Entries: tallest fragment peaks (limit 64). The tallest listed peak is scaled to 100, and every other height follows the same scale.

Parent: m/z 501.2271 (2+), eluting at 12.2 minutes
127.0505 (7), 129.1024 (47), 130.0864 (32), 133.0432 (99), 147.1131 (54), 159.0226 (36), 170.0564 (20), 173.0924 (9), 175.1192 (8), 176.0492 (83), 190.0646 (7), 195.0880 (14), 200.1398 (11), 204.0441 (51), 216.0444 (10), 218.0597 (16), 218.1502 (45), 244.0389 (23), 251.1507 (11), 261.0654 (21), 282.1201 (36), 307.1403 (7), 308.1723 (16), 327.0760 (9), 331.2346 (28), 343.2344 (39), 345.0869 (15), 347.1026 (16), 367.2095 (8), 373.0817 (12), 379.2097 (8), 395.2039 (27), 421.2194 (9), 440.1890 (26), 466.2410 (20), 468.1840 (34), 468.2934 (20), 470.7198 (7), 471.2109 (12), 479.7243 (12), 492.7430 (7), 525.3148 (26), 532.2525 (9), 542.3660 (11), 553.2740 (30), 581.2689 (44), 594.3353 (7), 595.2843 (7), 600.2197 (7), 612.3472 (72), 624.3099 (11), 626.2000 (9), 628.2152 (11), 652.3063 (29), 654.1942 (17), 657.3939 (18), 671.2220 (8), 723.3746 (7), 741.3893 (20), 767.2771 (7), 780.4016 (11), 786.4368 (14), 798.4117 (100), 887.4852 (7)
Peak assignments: [(129.1024, "y1-H2O"), (130.0864, "y1-NH3"), (133.0432, "C(cam) immonium"), (147.1131, "y1"), (176.0492, "a1"), (195.0880, "internal GH"), (200.1398, "y2-H2O"), (204.0441, "b1"), (218.1502, "y2"), (251.1507, "internal HL"), (261.0654, "b2"), (282.1201, "internal SGH"), (308.1723, "internal GHL"), (331.2346, "y3"), (379.2097, "internal GHLA"), (395.2039, "internal SGHL"), (468.2934, "y4"), (525.3148, "y5"), (594.3353, "y6-H2O"), (612.3472, "y6"), (671.2220, "b6"), (723.3746, "y7-H2O"), (741.3893, "y7"), (780.4016, "y8-H2O"), (798.4117, "y8")]
Candidate: (carb)-C(cam)GESGHLAK (very strong)
Modified residues: carbamylation on the N-terminus and carbamidomethylation on C1; Molecular formula: C39H64N14O15S; Precursor error: +0.0 ppm; Cleavages seen: 8 of 8; Protein match: CCHC-type zinc finger nucleic acid binding protein (CNBP, P62633); Protein positions: 57-65; Measured neutral mass: 1000.440 Da

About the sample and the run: Sample origin: Homo sapiens. Sample details: clinical group: histologically normal; time: adult; material: CD4+ T cells; extract: basic reversed-phase peptide fractionation; method: basic reversed-phase fractionation, LTQ Orbitrap Elite; fraction: 02. The digest was prepared with trypsin. How were the ions fragmented? By HCD.